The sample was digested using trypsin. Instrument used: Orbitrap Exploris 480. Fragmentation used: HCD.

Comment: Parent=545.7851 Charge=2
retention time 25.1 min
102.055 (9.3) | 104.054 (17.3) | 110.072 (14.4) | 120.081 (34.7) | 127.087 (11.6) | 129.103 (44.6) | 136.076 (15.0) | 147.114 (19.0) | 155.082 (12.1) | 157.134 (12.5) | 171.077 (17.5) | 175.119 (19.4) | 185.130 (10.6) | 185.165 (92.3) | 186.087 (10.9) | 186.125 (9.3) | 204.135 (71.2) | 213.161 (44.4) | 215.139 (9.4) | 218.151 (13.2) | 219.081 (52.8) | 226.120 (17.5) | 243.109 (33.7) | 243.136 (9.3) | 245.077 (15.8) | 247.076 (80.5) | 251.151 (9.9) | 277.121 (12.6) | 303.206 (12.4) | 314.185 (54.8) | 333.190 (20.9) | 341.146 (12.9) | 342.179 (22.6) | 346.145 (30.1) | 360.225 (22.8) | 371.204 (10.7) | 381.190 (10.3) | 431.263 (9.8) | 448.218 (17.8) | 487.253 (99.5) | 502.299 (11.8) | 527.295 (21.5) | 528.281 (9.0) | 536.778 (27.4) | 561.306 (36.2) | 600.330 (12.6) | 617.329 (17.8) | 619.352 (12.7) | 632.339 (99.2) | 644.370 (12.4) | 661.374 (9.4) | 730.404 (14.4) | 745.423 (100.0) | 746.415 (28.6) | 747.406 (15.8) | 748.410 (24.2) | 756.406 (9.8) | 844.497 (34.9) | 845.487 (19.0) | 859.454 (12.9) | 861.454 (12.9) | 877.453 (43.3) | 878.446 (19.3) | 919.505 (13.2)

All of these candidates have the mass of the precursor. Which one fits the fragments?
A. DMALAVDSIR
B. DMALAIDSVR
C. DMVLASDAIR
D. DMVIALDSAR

D
b and y ions matched: 3 for A, 3 for B, 7 for C and 9 for D.

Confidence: high
Fragment matches: 175.119 = y1 | 333.190 = y3 | 448.218 = y4 | 561.306 = y5 | 632.339 = y6 | 745.423 = y7 | 844.497 = y8 | 247.076 = b2 | 346.145 = b3 | 219.081 = a2 | 536.778 = precursor-H2O++ | 104.054 = immonium M